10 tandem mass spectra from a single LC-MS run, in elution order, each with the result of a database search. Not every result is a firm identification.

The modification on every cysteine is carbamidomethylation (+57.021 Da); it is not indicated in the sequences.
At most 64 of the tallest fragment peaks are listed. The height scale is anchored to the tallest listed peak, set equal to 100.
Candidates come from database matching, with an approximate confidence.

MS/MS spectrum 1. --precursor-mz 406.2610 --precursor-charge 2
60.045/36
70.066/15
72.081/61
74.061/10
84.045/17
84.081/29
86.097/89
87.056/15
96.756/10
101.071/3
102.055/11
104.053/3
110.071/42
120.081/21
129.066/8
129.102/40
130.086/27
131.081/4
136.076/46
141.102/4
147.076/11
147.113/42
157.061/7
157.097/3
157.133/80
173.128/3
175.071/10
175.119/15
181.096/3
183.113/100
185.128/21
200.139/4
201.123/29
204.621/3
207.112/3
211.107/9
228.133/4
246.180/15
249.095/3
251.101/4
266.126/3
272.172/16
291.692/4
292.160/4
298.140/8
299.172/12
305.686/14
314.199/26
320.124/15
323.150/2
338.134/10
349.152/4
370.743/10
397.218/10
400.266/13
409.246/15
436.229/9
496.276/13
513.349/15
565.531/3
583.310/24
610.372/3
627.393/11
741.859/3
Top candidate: ALNLKPR
Chance of being right: 99%
Elemental formula: C36H66N12O9
Backbone bonds with an ion: 6 of 6
Stretches of unproven order: none
Interpreted peaks:
70.07	Imm-P
84.08	Imm-K-NH3
86.10	Imm-L/I
87.06	Imm-N
157.13	a2
175.12	y1
185.13	b2
272.17	y2
299.17	b3
305.69	y5-NH3^2
314.20	y5^2
370.74	y6^2
400.27	y3
513.35	y4
610.37	y5-NH3
627.39	y5

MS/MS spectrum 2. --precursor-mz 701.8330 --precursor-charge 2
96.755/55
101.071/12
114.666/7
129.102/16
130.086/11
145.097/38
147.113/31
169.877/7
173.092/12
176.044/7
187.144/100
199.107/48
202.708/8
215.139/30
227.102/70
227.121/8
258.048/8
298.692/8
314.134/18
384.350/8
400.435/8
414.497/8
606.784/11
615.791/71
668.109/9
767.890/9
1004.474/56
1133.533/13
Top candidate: TAPESVQQNWDK
Chance of being right: 90%
Elemental formula: C60H91N17O22
Backbone bonds with an ion: 3 of 11
Stretches of unproven order: T1-A2, P3-E4, S5-D11
Interpreted peaks:
101.07	Imm-Q
129.10	y1-H2O
130.09	y1-NH3
145.10	a2
147.11	y1
173.09	b2
314.13	internal PES
606.78	y10-H2O^2
615.79	y10^2
1004.47	y8

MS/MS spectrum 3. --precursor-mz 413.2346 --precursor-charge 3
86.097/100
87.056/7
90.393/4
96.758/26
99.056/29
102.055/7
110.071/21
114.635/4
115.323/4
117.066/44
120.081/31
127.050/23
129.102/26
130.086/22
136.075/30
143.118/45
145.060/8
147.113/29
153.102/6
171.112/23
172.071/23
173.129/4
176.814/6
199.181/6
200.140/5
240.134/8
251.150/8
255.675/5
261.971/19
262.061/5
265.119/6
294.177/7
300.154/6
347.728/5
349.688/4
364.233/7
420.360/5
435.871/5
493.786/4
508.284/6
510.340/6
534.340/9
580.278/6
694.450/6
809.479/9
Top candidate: GSGNLDAIHLIK
Chance of being right: 90%
Elemental formula: C54H92N16O17
Backbone bonds with an ion: 5 of 11
Stretches of unproven order: G1-S2, G3-L5, A7-I8, H9-I11
Interpreted peaks:
86.10	Imm-L/I
87.06	Imm-N
110.07	Imm-H
117.07	a2
127.05	b2-H2O
129.10	y1-H2O
130.09	y1-NH3
145.06	b2
147.11	y1
172.07	internal GN
251.15	internal IH
255.68	y4^2
300.15	internal LDA
347.73	y6^2
364.23	internal IHL
510.34	y4
694.45	y6
809.48	y7

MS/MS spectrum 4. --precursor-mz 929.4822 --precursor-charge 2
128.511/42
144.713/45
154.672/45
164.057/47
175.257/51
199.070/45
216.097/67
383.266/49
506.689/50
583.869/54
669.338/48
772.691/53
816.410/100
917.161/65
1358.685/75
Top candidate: SQQGVLTNTLPNEEVTK
Chance of being right: 60%
Lower-ranked matches: something else [40%]
Interpreted peaks:
199.07	b2-NH3
216.10	b2
816.41	y7

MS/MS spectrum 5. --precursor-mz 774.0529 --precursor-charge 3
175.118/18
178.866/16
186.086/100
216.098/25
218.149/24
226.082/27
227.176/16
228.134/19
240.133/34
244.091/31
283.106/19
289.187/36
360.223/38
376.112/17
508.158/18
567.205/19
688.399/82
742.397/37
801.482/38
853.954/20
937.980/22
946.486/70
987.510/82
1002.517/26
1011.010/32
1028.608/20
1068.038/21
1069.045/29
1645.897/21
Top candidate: NANEGEYQEKENLLSQLAAAK
Chance of being right: 90%
Elemental formula: C98H158N28O37
Backbone bonds with an ion: 9 of 20
Stretches of unproven order: N1-A2, G5-E11, N12-L13, S15-L17, A20-K21
Interpreted peaks:
186.09	b2
216.10	internal SQ
218.15	y2
226.08	internal NE-H2O
227.18	internal LL
228.13	internal NL
244.09	internal NE
283.11	b3-NH3
289.19	y3
360.22	y4
688.40	y7
801.48	y8
937.98	y17-NH3^2
946.49	y17^2
1011.01	y18^2
1028.61	y10
1068.04	y19^2

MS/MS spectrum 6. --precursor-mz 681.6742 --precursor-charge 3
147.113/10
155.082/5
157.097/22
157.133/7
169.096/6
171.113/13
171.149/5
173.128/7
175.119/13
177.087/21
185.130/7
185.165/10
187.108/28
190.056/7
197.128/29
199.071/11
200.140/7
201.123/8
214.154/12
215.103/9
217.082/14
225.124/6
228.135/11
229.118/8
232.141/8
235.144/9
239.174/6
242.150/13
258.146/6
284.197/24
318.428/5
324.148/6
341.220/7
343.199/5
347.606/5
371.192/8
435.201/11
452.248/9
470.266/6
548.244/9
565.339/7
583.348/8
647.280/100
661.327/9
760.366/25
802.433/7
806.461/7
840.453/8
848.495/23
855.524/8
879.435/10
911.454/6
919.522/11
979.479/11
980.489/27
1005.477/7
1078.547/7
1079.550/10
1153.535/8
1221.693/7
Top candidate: QIEVLQESENIIPDCQK
Chance of being right: 99%
Elemental formula: C86H143N23O32S
Backbone bonds with an ion: 9 of 16
Stretches of unproven order: Q1-I2, Q6-E7, S8-I11, P13-D14, C15-Q16
Interpreted peaks:
147.11	y1
214.15	a2
225.12	b2-NH3
242.15	b2
258.15	y2-NH3
324.15	y5^2
341.22	internal VLQ
343.20	a3
371.19	b3
435.20	y3
452.25	b4-H2O
470.27	b4
565.34	b5-H2O
583.35	b5
647.28	y5
760.37	y6
840.45	b7
1153.54	b10-NH3

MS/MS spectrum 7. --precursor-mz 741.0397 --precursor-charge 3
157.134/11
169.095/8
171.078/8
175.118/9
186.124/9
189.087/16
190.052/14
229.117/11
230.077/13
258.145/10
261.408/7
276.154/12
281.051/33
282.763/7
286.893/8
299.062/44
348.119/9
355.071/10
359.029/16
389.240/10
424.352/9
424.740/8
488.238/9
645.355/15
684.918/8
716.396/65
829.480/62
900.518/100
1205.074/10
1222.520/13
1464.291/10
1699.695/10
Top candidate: TSIDAYDNLDNVALAQQLEK
Chance of being right: 90%
Elemental formula: C95H153N25O36
Backbone bonds with an ion: 9 of 19
Stretches of unproven order: T1-S2, I3-A5, Y6-N11, E19-K20
Interpreted peaks:
171.08	b2-H2O
189.09	b2
229.12	internal ID
230.08	internal DN
258.15	y2-H2O
276.15	y2
389.24	y3
488.24	b5
645.36	y5
716.40	y6
829.48	y7
900.52	y8
1222.52	b11

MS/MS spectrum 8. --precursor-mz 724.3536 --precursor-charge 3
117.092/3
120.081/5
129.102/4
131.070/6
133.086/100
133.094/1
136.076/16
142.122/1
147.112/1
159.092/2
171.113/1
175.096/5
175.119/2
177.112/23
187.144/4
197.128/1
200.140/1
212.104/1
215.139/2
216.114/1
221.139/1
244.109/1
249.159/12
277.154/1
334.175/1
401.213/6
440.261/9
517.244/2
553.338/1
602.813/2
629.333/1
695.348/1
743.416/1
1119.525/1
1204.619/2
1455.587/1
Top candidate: YIGWFDANPASMHQLPPAR
Chance of being right: 90%
Elemental formula: C100H143N27O26S
Backbone bonds with an ion: 7 of 18
Stretches of unproven order: Y1-I2, W4-D6, A7-N8, P9-Q14, P16-A18
Interpreted peaks:
120.08	Imm-F
136.08	Imm-Y
159.09	Imm-W
175.12	y1
249.16	a2
277.15	b2
334.18	b3
440.26	y4
553.34	y5
602.81	y11^2
695.35	y13^2
1204.62	y11

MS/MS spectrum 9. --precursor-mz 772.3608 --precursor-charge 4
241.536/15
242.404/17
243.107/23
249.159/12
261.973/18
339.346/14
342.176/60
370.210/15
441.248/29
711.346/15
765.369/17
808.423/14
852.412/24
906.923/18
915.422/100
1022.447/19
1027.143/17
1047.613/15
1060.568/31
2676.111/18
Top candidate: GANVVVSDTAEDVGNETTAEFQKEFGESR
Chance of being right: 90%
Elemental formula: C129H200N36O52
Backbone bonds with an ion: 7 of 28
Stretches of unproven order: G1-N3, V6-E11, D12-V13, G14-E16, T17-Q22, K23-R29
Interpreted peaks:
243.11	b3
342.18	b4
441.25	b5
765.37	y13^2
852.41	y7
906.92	y16-NH3^2
915.42	y16^2
1022.45	y18^2

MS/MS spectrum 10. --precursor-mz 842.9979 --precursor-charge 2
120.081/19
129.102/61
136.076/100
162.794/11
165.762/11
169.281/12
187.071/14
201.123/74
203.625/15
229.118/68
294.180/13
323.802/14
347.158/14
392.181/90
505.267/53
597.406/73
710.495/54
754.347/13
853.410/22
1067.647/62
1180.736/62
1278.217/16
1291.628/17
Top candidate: DIYIIDEILPVIIR
Chance of being right: 90%
Elemental formula: C80H133N17O22
Backbone bonds with an ion: 6 of 13
Stretches of unproven order: D1-I2, D6-I8, P10-R14
Interpreted peaks:
136.08	Imm-Y
201.12	a2
229.12	b2
392.18	b3
505.27	b4
597.41	y5
710.50	y6
1067.65	y9
1180.74	y10

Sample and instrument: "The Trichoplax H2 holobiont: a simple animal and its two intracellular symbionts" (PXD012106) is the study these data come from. In terms of species, the sample is from Trichoplax sp. H2. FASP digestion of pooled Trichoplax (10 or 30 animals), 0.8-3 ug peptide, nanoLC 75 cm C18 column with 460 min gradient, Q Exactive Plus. Sample conditions: material: whole animals. Proteolysis: trypsin. The method of fragmentation was HCD.